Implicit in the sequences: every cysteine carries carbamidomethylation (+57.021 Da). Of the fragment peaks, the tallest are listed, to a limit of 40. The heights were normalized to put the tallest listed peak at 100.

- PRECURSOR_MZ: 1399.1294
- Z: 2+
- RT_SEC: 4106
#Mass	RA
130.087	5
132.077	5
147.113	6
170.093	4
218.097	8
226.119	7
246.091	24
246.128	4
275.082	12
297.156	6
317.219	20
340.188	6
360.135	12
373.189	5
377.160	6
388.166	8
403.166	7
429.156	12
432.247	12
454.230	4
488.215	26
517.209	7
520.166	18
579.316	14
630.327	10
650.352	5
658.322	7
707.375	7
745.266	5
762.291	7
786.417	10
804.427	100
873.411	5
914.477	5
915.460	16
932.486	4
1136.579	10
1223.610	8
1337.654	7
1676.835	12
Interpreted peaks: y8 = 804.427 | int PGAFD = 488.215 | b2 = 246.091 | y3 = 317.219 | b4 = 520.166 | y9-NH3 = 915.460 | y5 = 579.316 | int NC = 275.082 | y4 = 432.247 | y16 = 1676.835 | b3 = 360.135 | y11 = 1136.579 | y8-H2O = 786.417 | int NCI = 388.166 | a2 = 218.097 | y12 = 1223.610 | y13 = 1337.654 | y7 = 707.375 | b6 = 762.291 | int QP = 226.119 | int CIE = 403.166 | int NCIE = 517.209 | y1 = 147.113 | int PLE = 340.188 | y1-NH3 = 130.087 | b6-NH3 = 745.266 | y6 = 650.352 | y9-H2O = 914.477 | int FQP = 373.189 | y9 = 932.486 | int NPLE = 454.230
Likeliest peptide: NMNCIEMGGNPLENSGFQPGAFDGLK 0.99
Modified residues: only the fixed ones
Elemental formula: C118H181N33O40S3
Error: +4.9 ppm
Bonds covered: 16 of 25
Species: Equus caballus
Order not fixed by the main ion series: N1-M2, I5-E6, M7-N10, P11-E13, G16-F17, G24-L25

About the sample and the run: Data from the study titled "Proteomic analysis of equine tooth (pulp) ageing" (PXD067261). The sample was obtained from Equus caballus. Label-free proteomics of horse cheek tooth dental pulp to characterise protein changes with ageing and dental disease. Teeth came from mature adult, old healthy and diseased (apical infection) horses, with old healthy teeth as age-matched controls for disease. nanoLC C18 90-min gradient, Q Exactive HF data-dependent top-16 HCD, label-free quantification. The sample: material: dental pulp of cheek tooth; extract: guanidine hydrochloride extract. Proteins were subjected to digestion with trypsin. Acquisition instrument: Q Exactive HF.